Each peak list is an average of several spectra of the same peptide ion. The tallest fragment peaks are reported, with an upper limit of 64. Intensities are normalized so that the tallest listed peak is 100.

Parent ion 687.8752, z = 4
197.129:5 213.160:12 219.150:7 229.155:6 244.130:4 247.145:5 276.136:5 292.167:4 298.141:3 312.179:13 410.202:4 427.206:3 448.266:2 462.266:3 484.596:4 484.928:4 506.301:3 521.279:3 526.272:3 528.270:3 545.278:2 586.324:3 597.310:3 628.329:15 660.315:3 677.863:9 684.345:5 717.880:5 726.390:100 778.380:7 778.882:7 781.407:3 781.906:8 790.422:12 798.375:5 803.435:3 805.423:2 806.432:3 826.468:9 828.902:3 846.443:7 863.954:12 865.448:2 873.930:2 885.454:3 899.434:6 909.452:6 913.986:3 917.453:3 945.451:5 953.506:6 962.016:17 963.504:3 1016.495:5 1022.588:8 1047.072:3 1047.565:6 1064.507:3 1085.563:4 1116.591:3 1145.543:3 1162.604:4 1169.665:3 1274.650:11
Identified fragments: 545.278 y4+, 899.434 y7+, 628.329 y10++, 677.863 y11++, 726.390 y12++, 484.596 y12+++, 790.422 y13++, 863.954 y14++, 962.016 y16++, 1047.072 y18++, 213.160 b2+, 528.270 b5+, 826.468 b8+, 462.266 b9++, 1022.588 b10+, 1169.665 b11+, 717.880 y12-NH3++, 781.407 y13-H2O++, 953.506 y16-NH3++, 197.129 internal-PV, 219.150 internal-VF-CO, 244.130 internal-DK, 247.145 internal-VF, 276.136 internal-FQ, 484.928 y12+++ iso1, 1047.565 y18++ iso1
Likeliest peptide: VLAEDKGLPVFQPVSLRPQENQQR
Confidence: 0.99
Chemical formula: C121H198N36O37 | Calculated monoisotopic mass: 2747.4719 Da | Share of listed intensity explained: 63% | Bond coverage: 12 of 23 | Residues the ladder does not order: V1-L2, A3-D5, G7-L8, S15-R17, P18-E20, N21-R24

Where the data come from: The sample comes from Escherichia coli. Acquired with HCD fragmentation.